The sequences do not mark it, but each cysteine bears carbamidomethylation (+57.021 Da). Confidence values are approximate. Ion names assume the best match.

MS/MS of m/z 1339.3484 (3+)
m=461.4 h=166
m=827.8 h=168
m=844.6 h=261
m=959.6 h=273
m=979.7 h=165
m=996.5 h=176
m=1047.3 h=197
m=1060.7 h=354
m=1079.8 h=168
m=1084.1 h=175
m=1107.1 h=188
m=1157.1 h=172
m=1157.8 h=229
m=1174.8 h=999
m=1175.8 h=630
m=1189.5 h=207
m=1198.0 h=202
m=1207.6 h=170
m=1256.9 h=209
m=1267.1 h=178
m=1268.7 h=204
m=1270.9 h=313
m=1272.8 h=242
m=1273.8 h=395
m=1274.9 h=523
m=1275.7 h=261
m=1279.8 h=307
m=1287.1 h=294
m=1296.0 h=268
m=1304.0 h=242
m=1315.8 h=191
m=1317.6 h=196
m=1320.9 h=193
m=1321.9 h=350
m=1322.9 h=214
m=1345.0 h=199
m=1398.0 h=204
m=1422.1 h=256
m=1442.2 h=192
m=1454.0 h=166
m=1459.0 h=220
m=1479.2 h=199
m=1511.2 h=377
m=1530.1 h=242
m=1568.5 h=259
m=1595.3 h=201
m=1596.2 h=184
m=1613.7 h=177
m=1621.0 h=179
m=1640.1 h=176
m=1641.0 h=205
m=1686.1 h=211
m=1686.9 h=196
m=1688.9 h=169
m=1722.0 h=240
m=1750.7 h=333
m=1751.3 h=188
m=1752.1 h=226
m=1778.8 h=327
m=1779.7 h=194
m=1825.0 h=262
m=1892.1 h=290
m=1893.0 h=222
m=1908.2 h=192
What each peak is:
461.4 → y4
844.6 → y8
959.6 → y9
1060.7 → y10
1274.9 → y12
1459.0 → y14
1511.2 → y27^2
1084.1 → b22^2
1279.8 → b25^2
1722.0 → b34^2
1778.8 → b35^2
1892.1 → b37^2
1157.8 → y11-H2O
1621.0 → b17-H2O
1270.9 → b25-H2O^2
1613.7 → b32-H2O^2
1198.0 → y34^3 or b24^2
1275.7 → y12+i
Proposed sequence: VIGVGGGGNNAVNRMIEN[+0.9840]EVQGVEYIAVN[+0.9840]TDAQALNLSK (20%); or VIGVGGGGNNAVNRMIENEVQ[+0.9840]GVEYIAVN[+0.9840]TDAQALNLSK (20%); or VIGVGGGGN[+0.9840]NAVNRMIENEVQGVEYIAVNTDAQALNLSK selected as M+1 (10%); or VIGVGGGGNNAVNRMIEN[+0.9840]EVQGVEYIAVNTDAQALNLSK selected as M+1 (5%); or none of these (45%)
Neutral mass: 4015.023 Da

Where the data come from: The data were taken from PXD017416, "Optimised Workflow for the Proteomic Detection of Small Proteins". Sample from Bacillus subtilis subsp. subtilis str. 168. The protease here was trypsin. Fragmentation method: CID. Expect fragment mass errors of up to 0.5 m/z.